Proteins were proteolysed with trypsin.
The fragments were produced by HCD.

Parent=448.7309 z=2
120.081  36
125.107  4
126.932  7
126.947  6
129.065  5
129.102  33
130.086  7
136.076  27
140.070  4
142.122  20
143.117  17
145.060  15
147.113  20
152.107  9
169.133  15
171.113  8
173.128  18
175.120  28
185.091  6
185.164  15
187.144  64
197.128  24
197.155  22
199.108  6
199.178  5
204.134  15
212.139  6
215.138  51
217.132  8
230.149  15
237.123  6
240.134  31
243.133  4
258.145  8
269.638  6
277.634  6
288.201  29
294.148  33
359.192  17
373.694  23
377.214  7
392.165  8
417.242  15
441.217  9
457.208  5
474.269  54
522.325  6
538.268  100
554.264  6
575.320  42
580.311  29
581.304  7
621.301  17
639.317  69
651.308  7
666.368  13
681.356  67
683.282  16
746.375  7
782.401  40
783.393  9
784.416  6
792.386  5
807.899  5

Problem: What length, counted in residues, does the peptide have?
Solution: Residues: 8.

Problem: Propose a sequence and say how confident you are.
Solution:
#1 GSITPFM[Oxidation]K 99%

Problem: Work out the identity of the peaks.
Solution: 538.27 (y4) | 639.32 (y5) | 474.27 (y4-CH4SO) | 575.32 (y5-CH4SO) | 120.08 (immonium F) | 129.10 (y1-H2O) | 294.15 (y2) | 240.13 (b3-H2O) | 147.11 (y1) | 359.19 (b4) | 621.30 (y5-H2O) | 145.06 (b2) | 230.15 (a3) | 441.22 (y3) | 258.15 (b3) | 392.17 (internal PFM[Oxidation]) | 130.09 (y1-NH3) | 269.64 (y4²⁺)